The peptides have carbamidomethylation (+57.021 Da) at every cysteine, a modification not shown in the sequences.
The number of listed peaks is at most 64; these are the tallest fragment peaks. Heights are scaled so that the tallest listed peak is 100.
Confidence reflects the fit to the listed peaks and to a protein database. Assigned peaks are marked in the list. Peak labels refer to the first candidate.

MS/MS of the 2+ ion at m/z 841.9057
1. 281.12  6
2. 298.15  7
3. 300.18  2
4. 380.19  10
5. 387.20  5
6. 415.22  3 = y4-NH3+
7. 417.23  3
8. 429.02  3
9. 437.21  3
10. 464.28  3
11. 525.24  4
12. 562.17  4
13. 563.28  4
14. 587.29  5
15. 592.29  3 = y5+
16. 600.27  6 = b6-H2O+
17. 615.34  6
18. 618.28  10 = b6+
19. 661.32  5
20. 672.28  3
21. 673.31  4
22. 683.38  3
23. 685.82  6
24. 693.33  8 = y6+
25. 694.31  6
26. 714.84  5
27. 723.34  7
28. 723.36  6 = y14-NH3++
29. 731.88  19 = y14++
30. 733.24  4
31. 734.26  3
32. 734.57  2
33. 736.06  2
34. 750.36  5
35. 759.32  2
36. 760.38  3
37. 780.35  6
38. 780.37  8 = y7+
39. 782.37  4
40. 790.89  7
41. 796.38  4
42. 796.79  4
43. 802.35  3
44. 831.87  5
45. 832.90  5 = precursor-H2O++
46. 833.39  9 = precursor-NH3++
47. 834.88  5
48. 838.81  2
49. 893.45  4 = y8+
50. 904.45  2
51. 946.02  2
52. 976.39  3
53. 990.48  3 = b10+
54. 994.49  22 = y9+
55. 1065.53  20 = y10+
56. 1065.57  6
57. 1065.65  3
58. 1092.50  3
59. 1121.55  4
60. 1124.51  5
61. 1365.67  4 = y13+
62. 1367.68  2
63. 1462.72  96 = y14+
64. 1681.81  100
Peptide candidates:
  GYPNSVATLSTCSGLR (prob. 99%)
Mods: only the fixed ones
Cleavages seen: 8 of 15
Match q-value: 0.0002
From protein: Disintegrin and metalloproteinase domain-containing protein 32 (Adam32, Q8K410)
Location: 104-119
Taxon: Mus musculus

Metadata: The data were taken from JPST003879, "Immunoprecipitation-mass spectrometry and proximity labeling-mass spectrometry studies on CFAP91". The sample derives from Mus musculus. Experimental condition: method: nanoLC-MS/MS, timsTOF Pro. Cleaved with trypsin.